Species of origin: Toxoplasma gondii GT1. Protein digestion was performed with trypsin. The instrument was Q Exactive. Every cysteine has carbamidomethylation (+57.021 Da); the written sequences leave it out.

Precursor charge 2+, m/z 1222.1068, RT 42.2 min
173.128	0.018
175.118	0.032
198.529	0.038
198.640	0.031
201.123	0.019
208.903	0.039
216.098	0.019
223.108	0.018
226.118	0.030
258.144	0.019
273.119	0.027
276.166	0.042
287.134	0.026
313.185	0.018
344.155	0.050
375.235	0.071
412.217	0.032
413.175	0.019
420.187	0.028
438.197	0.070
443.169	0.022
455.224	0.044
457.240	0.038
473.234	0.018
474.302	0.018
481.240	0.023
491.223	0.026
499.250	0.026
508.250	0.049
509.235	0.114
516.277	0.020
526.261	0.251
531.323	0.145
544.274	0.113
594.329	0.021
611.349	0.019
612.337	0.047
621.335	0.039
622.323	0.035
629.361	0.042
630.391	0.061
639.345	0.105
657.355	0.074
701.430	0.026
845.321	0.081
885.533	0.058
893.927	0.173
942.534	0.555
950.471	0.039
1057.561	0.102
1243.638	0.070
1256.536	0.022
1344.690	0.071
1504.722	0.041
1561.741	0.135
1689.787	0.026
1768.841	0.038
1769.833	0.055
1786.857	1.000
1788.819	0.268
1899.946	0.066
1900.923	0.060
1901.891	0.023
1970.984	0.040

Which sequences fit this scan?
SLGSQALPQGCTWDGPSAVGVVTR 0.99

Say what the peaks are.
a(2)+ 173.128
y(1)+ 175.118
b(2)+ 201.123
internal SQ 216.098
internal PQ 226.118
b(3)+ 258.144
internal GSQ 273.119
y(2)+ 276.166
internal SQA 287.134
internal QAL 313.185
internal GSQA 344.155
y(3)+ 375.235
internal PSAVG 412.217
internal PQGC 443.169
b(5)-H2O+ 455.224
b(5)+ 473.234
y(4)+ 474.302
a(6)+ 516.277
b(6)-H2O+ 526.261
y(5)+ 531.323
b(6)+ 544.274
y(12)++ 622.323
a(7)+ 629.361
y(6)+ 630.391
b(7)-H2O+ 639.345
b(7)+ 657.355
y(7)+ 701.430
y(17)++ 893.927
y(10)+ 942.534
y(18)++ 950.471
y(11)+ 1057.561
y(12)+ 1243.638
y(13)+ 1344.690
y(14)+ 1504.722
y(15)+ 1561.741
y(16)+ 1689.787
y(17)-H2O+ 1768.841
y(17)-NH3+ 1769.833
y(17)+ 1786.857
y(18)+ 1899.946
y(19)+ 1970.984

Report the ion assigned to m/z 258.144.
m/z 258.144, ion b(3)+, the first 3 residues (SLG), charge 1+.

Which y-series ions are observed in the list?
y1, y2, y3, y4, y5, y6, y7, y10, y11, y12, y13, y14, y15, y16, y17, y18 and y19.

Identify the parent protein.
Uncharacterized protein (TGGT1_283540, S7UNI0), residues 297 to 320.

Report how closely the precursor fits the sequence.
The m/z should be 1222.1054 in theory, so the error is +1.2 ppm.